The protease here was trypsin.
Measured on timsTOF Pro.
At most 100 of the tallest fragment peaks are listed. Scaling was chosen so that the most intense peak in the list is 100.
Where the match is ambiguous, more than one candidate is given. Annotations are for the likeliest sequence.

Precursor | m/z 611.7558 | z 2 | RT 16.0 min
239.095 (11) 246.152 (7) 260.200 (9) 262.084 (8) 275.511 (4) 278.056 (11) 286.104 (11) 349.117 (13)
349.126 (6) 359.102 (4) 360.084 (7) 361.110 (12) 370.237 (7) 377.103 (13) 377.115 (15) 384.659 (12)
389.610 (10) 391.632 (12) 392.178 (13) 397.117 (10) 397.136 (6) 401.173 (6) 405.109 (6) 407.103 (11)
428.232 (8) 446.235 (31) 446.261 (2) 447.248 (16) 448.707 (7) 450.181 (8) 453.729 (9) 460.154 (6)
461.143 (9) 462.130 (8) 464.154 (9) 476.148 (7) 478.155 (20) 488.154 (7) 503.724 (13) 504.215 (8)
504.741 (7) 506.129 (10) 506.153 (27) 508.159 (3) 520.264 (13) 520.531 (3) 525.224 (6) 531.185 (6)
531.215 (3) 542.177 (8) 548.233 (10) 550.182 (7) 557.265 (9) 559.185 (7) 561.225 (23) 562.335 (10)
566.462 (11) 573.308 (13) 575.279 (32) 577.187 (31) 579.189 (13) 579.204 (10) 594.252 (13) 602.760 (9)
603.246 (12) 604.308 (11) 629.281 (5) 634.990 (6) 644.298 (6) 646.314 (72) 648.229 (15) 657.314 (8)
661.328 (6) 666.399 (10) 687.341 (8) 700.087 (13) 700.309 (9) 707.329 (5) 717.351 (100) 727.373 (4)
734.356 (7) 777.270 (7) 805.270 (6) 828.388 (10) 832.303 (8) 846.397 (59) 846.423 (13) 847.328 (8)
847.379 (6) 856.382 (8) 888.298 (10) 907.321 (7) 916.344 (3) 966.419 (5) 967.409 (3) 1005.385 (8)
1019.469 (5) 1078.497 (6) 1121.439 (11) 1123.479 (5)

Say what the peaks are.
246.152 -> y2 +AR | 446.235 -> y4 +EA | 575.279 -> y5 +E | 646.314 -> y6 +A | 717.351 -> y7 +A | 846.397 -> y8 +E | 503.724 -> y9^2 +C(cam) | 1121.439 -> y10 +N(deam) | 561.225 -> y10^2 | 377.115 -> b3 +TN(deam)C(cam) | 506.153 -> b4 +E | 577.187 -> b5 +A | 648.229 -> b6 +A | 777.270 -> b7 +E | 428.232 -> y4-H2O | 557.265 -> y5-H2O | 629.281 -> y6-NH3 | 828.388 -> y8-H2O | 359.102 -> b3-H2O | 360.084 -> b3-NH3 | 559.185 -> b5-H2O | 888.298 -> b8-H2O | 349.117 -> a3 | 478.155 -> a4 | 602.760 -> prec-H2O^2 | 603.246 -> prec-NH3^2 | 405.109 -> internal N(deam)C(cam)E

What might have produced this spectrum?
TN(deam)C(cam)EAAEEAAR (98%)